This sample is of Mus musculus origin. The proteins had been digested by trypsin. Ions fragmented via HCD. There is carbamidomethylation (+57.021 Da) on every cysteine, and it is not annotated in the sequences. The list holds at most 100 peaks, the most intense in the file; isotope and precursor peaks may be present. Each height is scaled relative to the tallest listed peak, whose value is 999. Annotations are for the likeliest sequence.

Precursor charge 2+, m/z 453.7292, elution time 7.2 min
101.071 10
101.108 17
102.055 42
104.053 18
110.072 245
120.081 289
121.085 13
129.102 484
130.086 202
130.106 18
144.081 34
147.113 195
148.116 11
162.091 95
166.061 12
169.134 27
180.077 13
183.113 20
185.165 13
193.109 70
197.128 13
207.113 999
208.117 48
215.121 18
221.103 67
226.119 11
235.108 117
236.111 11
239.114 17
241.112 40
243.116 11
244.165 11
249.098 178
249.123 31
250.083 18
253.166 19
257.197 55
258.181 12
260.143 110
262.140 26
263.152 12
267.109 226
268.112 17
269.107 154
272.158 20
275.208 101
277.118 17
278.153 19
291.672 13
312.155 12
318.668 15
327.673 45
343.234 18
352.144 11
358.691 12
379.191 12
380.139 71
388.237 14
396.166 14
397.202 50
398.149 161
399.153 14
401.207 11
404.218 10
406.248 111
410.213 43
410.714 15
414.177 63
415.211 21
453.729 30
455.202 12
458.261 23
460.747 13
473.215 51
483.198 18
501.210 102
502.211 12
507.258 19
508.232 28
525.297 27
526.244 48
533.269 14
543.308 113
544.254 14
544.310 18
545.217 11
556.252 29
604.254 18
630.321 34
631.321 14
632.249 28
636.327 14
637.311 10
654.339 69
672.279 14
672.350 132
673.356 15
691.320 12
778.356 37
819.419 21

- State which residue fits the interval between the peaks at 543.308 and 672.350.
  The step is 129.042; glutamate (E) has residue mass 129.043 and matches it.

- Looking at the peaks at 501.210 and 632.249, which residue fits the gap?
  Delta = 131.039; match: methionine (M) (residue mass 131.040).

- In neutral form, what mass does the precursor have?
  Evaluating 2 × (m/z − 1.00728) gives 905.444 Da.

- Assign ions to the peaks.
  101.11 immonium K
102.06 immonium E
104.05 immonium M
110.07 immonium H
120.08 immonium F
121.09 immonium F 13C
129.10 y1-H2O
130.09 y1-NH3
130.11 y1-H2O 13C
147.11 y1
148.12 y1 13C
207.11 a2
208.12 a2 13C
235.11 b2
236.11 b2 13C
239.11 int(EH-CO)
241.11 int(HM-CO)
249.10 int(EH-H2O)
249.12 int(FE-CO)
257.20 y2-H2O
258.18 y2-NH3
260.14 int(MK)
267.11 int(EH)
268.11 int(EH) 13C
269.11 int(HM)
272.16 y4++
275.21 y2
277.12 int(FE)
327.67 y5-H2O++
380.14 int(EHM-H2O)
388.24 y3-H2O
396.17 int(FEH-H2O)
397.20 int(HMK)
398.15 int(EHM)
399.15 int(EHM) 13C
401.21 y6-H2O++
406.25 y3
410.21 y6++
410.71 y6++ 13C
414.18 int(FEH)
453.73 p++
473.22 a4
483.20 b4-H2O
501.21 b4
502.21 b4 13C
525.30 y4-H2O
526.24 int(EHMK)
543.31 y4
544.31 y4 13C
545.22 int(FEHM)
604.25 a5
632.25 b5
654.34 y5-H2O
672.35 y5
673.36 y5 13C
819.42 y6

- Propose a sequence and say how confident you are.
    SFEHMKK [0.99]

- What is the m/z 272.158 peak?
  Ion: y4++. m/z: 272.158. Corresponds to the last 4 residues (HMKK), charge 2+.

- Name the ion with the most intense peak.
  The peak at m/z 207.113 is the ion a2, which here means the first 2 residues (SF), charge 1+, minus CO.